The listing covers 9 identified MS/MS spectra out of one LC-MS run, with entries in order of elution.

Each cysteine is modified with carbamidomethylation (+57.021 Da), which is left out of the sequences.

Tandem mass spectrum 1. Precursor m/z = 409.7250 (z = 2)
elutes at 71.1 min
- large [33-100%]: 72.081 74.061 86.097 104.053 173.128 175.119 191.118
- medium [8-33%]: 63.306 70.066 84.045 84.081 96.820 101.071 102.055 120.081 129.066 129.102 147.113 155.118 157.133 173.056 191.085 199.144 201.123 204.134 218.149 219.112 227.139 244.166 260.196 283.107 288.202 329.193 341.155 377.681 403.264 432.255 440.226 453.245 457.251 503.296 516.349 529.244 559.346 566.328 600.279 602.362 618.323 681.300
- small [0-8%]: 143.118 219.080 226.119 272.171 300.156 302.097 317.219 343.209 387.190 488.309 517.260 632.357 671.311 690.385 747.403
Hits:
#1 AGMAEVIK - 99%
Mass error: -1.6 ppm; Backbone bonds with an ion: 6 of 7; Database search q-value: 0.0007; Neutral mass: 817.435 Da; Order taken from the database: E5-V6
Fragment assignments: 72.081 -> V immonium; 84.045 -> E-H2O immonium; 84.081 -> K-NH3 immonium; 86.097 -> L/I immonium; 101.071 -> a2; 102.055 -> E immonium; 104.053 -> M immonium; 129.066 -> b2; 129.102 -> y1-H2O; 147.113 -> y1; 260.196 -> y2; 300.156 -> internal AEV; 488.309 -> y4; 559.346 -> y5; 690.385 -> y6; 747.403 -> y7

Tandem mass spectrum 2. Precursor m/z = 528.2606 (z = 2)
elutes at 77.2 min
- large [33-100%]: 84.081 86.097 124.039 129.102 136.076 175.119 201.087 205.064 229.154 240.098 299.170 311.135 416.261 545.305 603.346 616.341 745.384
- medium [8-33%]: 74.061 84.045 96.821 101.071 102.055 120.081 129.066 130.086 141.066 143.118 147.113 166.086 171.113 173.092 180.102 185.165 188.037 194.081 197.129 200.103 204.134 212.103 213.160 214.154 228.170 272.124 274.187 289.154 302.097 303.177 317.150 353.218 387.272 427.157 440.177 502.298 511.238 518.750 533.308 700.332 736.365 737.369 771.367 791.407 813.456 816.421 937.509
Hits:
#1 (pyro)-QQAEAELQR - 99%
Mass error: +2.2 ppm; Backbone bonds with an ion: 7 of 8; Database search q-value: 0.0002; Neutral mass: 1054.507 Da; Order taken from the database: Q1-Q2
Fragment assignments: 84.045 -> a1; 86.097 -> L/I immonium; 101.071 -> Q immonium; 102.055 -> E immonium; 175.119 -> y1; 212.103 -> a2; 240.098 -> b2; 272.124 -> internal AEA; 303.177 -> y2; 311.135 -> b3; 416.261 -> y3; 440.177 -> b4; 545.305 -> y4; 616.341 -> y5; 745.384 -> y6; 816.421 -> y7

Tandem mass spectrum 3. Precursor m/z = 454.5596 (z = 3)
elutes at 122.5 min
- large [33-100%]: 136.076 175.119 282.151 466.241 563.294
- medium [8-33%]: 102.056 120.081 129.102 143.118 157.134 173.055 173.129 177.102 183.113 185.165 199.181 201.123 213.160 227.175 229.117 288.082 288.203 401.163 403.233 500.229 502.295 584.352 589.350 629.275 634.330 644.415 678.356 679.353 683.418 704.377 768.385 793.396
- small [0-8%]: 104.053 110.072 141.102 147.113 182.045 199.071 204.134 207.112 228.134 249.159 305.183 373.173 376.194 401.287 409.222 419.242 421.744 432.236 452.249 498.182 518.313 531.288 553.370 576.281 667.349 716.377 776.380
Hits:
#1 DGDLVEVAPGYAR - 99%
Mass error: -3.9 ppm; Backbone bonds with an ion: 9 of 12; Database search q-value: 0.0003; Neutral mass: 1360.657 Da; Order taken from the database: D1-G2, V5-E6, Y11-A12
Fragment assignments: 102.056 -> E immonium; 136.076 -> Y immonium; 173.055 -> b2; 175.119 -> y1; 282.151 -> y5 2+; 288.082 -> b3; 373.173 -> a4; 401.163 -> b4; 409.222 -> y3; 466.241 -> y4; 563.294 -> y5; 629.275 -> b6; 634.330 -> y6; 716.377 -> y7-NH3

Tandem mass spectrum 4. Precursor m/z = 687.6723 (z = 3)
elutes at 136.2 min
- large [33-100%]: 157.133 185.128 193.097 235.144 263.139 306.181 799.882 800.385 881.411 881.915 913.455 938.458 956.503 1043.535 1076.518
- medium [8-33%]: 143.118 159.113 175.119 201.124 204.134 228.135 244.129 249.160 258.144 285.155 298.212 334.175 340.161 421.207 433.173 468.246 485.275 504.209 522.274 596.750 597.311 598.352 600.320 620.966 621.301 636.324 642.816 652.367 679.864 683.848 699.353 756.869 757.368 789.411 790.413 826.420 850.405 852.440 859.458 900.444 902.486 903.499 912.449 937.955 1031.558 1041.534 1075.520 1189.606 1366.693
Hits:
#1 VYVADM(ox)PDLSDGQLSHIGK - 90%
Mass error: +3.2 ppm; Backbone bonds with an ion: 7 of 18; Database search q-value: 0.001; Neutral mass: 2059.995 Da; Order taken from the database: V1-Y2, A4-D5, P7-L9, S10-H16, G18-K19
Fragment assignments: 159.113 -> y3 2+; 204.134 -> y2; 235.144 -> a2; 263.139 -> b2; 683.848 -> y13 2+; 757.368 -> y14 2+; 850.405 -> y16 2+; 1041.534 -> y10; 1366.693 -> y13

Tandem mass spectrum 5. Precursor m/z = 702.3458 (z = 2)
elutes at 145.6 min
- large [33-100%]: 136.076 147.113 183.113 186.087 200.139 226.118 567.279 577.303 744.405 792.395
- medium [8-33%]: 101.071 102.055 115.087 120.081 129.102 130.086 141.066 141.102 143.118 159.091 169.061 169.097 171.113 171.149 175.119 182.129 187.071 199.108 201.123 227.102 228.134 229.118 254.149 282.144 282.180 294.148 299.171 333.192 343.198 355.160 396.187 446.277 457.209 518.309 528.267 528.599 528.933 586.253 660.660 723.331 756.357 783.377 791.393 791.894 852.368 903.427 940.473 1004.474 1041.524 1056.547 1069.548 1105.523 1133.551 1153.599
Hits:
#1 ANLTTFGIEYM(ox)K - 99%
Mass error: -2.3 ppm; Backbone bonds with an ion: 9 of 11; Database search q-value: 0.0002; Neutral mass: 1402.677 Da; Order taken from the database: A1-N2, G7-I8
Fragment assignments: 102.055 -> E immonium; 120.081 -> F immonium; 129.102 -> y1-H2O; 130.086 -> y1-NH3; 136.076 -> Y immonium; 147.113 -> y1; 169.061 -> b2-NH3; 186.087 -> b2; 282.144 -> b3-NH3; 294.148 -> y2; 299.171 -> b3; 457.209 -> y3; 586.253 -> y4; 756.357 -> y6; 903.427 -> y7; 940.473 -> y8-CH4SO; 1004.474 -> y8; 1041.524 -> y9-CH4SO; 1105.523 -> y9

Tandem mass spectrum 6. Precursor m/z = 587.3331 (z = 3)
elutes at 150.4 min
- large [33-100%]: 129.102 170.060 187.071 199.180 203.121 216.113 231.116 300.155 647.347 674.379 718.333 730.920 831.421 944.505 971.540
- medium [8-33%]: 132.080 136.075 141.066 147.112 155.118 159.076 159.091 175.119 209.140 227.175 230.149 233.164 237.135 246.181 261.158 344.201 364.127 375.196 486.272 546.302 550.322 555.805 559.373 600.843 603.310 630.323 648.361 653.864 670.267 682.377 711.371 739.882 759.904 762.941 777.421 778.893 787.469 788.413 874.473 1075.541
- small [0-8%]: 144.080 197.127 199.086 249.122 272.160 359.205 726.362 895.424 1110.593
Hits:
#1 GELIFTKPETGELVVK - 99%
Mass error: +0.4 ppm; Backbone bonds with an ion: 8 of 15; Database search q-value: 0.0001; Neutral mass: 1758.977 Da; Order taken from the database: G1-E2, P8-V14
Fragment assignments: 129.102 -> y1-H2O; 147.112 -> y1; 159.076 -> a2; 187.071 -> b2; 246.181 -> y2; 272.160 -> a3; 300.155 -> b3; 486.272 -> y9 2+; 550.322 -> y10 2+; 600.843 -> y11 2+; 674.379 -> y12 2+; 730.920 -> y13 2+; 787.469 -> y14 2+; 971.540 -> y9
Another precursor seems to contribute: VMIIDLDAER [z=2] - 175.119 -> y1; 231.116 -> b2; 344.201 -> b3; 375.196 -> y3; 603.310 -> y5; 718.333 -> y6; 831.421 -> y7; 944.505 -> y8; 1075.541 -> y9

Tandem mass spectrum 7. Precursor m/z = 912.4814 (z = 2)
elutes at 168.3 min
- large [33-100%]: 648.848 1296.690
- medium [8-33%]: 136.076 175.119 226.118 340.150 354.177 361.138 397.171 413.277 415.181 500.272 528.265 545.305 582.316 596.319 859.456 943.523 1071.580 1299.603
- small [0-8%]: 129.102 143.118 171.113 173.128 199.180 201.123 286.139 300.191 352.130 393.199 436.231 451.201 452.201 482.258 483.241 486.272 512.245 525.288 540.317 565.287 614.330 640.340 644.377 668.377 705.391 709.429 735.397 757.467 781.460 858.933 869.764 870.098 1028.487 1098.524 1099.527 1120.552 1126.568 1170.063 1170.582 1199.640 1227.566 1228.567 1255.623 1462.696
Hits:
#1 EDLGLPQQGELVGEAIR - 99%
Mass error: +3.2 ppm; Backbone bonds with an ion: 8 of 16; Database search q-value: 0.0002; Neutral mass: 1822.948 Da; Order taken from the database: E1-G4, G9-L11, G13-I16
Fragment assignments: 143.118 -> internal LG-CO; 171.113 -> internal LG; 175.119 -> y1; 226.118 -> internal PQ; 286.139 -> internal DLG; 340.150 -> b3-H2O; 354.177 -> internal PQQ; 397.171 -> b4-H2O; 415.181 -> b4; 500.272 -> a5; 528.265 -> b5; 545.305 -> y5; 640.340 -> y12-NH3 2+; 644.377 -> y6; 648.848 -> y12 2+; 705.391 -> y13 2+; 943.523 -> y9; 1071.580 -> y10; 1199.640 -> y11; 1296.690 -> y12

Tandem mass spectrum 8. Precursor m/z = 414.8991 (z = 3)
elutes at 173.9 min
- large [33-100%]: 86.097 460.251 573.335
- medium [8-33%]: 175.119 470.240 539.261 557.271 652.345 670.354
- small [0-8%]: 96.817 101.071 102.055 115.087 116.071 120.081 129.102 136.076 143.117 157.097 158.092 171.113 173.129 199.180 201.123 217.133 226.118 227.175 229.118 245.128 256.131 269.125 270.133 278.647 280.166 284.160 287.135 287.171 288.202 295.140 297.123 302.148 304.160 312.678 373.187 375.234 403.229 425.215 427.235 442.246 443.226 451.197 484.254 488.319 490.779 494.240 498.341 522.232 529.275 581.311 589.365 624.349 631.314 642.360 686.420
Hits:
#1 PFGPASLLGVER - 99%
Mass error: -1.1 ppm; Backbone bonds with an ion: 9 of 11; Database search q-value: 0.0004; Neutral mass: 1241.675 Da; Order taken from the database: P1-F2, P4-A5
Fragment assignments: 86.097 -> L/I immonium; 102.055 -> E immonium; 120.081 -> F immonium; 129.102 -> internal GV-CO; 143.117 -> internal LG-CO; 157.097 -> internal GV; 158.092 -> y1-NH3; 171.113 -> internal LG; 173.129 -> internal SL-CO; 175.119 -> y1; 199.180 -> internal LL-CO; 201.123 -> internal SL; 217.133 -> a2; 226.118 -> internal GPA; 227.175 -> internal LL; 229.118 -> internal VE; 245.128 -> b2; 256.131 -> internal PAS; 287.135 -> y2-NH3; 287.171 -> y5 2+; 302.148 -> b3; 304.160 -> y2; 373.187 -> internal FGPA; 403.229 -> y3; 442.246 -> a5; 443.226 -> y4-NH3; 460.251 -> y4; 470.240 -> b5; 490.779 -> y10-H2O 2+; 529.275 -> a6; 539.261 -> b6-H2O; 557.271 -> b6; 573.335 -> y5; 642.360 -> a7; 652.345 -> b7-H2O; 670.354 -> b7; 686.420 -> y6

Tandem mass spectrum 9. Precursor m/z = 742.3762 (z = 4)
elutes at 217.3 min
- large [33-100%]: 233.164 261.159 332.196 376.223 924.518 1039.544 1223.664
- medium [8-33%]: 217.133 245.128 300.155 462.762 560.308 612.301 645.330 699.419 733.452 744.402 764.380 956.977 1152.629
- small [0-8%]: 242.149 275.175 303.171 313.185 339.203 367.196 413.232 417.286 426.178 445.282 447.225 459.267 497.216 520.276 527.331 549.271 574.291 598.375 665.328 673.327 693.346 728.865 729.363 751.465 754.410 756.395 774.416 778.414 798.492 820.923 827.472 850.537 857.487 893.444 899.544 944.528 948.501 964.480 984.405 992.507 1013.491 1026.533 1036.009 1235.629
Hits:
#1 LQAQLAEAASAGSQLAAMEVSSHALVQER - 90%
Mass error: -5.7 ppm; Backbone bonds with an ion: 11 of 28; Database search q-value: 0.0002; Neutral mass: 2965.476 Da; Order taken from the database: L1-Q2, Q4-E7, G12-Q14, M18-V20, S21-R29
Fragment assignments: 242.149 -> b2; 313.185 -> b3; 693.346 -> y12 2+; 728.865 -> y13 2+; 729.363 -> y13 2+ isotope; 754.410 -> b7; 764.380 -> y14 2+; 820.923 -> y15 2+; 956.977 -> y18 2+; 992.507 -> y19 2+; 1026.533 -> y9; 1036.009 -> y20 2+
Another precursor seems to contribute: FIALDPSGYFLIK [z=2] - 261.159 -> b2; 332.196 -> b3; 445.282 -> b4; 560.308 -> b5; 924.518 -> y8; 964.480 -> b9; 1039.544 -> y9; 1152.629 -> y10; 1223.664 -> y11

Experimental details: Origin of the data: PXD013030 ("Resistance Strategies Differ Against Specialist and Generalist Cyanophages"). Conditions of this sample: organism: Synechococcus; treatment: uninfected. Protease for the digest: trypsin. Tandem mass spectra were obtained on Q Exactive by means of HCD fragmentation.